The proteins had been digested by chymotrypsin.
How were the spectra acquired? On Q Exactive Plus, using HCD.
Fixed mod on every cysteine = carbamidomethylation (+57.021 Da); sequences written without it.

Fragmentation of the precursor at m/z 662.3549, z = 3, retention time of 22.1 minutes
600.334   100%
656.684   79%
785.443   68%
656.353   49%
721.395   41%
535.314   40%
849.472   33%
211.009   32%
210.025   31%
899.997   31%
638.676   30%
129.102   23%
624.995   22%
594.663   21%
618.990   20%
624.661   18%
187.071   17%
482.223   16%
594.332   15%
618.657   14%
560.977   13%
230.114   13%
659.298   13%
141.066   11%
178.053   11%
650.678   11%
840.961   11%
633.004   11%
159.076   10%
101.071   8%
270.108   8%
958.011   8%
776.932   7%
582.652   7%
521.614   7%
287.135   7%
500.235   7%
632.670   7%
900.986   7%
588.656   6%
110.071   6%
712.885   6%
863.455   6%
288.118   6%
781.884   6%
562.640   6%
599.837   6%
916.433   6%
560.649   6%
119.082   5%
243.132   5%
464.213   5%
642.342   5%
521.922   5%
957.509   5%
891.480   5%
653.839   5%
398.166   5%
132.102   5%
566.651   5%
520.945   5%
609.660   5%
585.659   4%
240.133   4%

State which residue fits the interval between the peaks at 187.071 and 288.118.
The difference is 101.047, which corresponds to threonine (T), residue mass 101.048.

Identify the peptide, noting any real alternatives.
ADTQKDKEQRRLQQQL - 99%

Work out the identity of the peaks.
101.071 -> Q immonium, 132.102 -> y1, 159.076 -> a2, 187.071 -> b2, 230.114 -> int(TQ), 243.132 -> y2-NH3, 270.108 -> b3-H2O, 288.118 -> b3, 398.166 -> b4-H2O, 535.314 -> y8(2+), 566.651 -> y13(3+), 599.837 -> y9(2+), 600.334 -> y14(3+), 638.676 -> y15(3+), 656.353 -> parent-H2O(3+), 656.684 -> parent-NH3(3+), 659.298 -> b6, 712.885 -> y11-NH3(2+), 721.395 -> y11(2+), 776.932 -> y12-NH3(2+), 785.443 -> y12(2+), 840.961 -> y13-NH3(2+), 849.472 -> y13(2+), 863.455 -> b14(2+), 891.480 -> y14-NH3(2+), 899.997 -> y14(2+), 916.433 -> b8, 957.509 -> y15(2+), 958.011 -> y15(2+) M+1